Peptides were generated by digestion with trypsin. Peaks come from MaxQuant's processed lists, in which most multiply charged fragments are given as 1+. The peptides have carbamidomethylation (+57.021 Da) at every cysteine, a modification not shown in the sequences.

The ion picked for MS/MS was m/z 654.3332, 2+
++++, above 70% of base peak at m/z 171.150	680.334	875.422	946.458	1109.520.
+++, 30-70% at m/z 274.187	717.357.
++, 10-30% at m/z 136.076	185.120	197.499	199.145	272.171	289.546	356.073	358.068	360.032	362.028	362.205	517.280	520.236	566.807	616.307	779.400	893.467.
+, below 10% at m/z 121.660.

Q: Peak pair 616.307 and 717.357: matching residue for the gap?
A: Subtraction gives 101.050, which matches the residue mass of threonine (T) (101.048).

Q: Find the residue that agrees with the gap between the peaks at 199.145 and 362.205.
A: Here the gap is 163.060, a match for tyrosine (Y) with its residue mass of 163.063.

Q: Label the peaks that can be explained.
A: 136.076 = Y immonium | 171.150 = a2 | 199.145 = b2 | 272.171 = y2 | 362.205 = b3 | 616.307 = y6 | 717.357 = y7 | 875.422 = y9 | 946.458 = y10 | 1109.520 = y11

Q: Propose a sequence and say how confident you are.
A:
  VVYASATGASEPR, 0.99

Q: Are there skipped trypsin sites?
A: None present.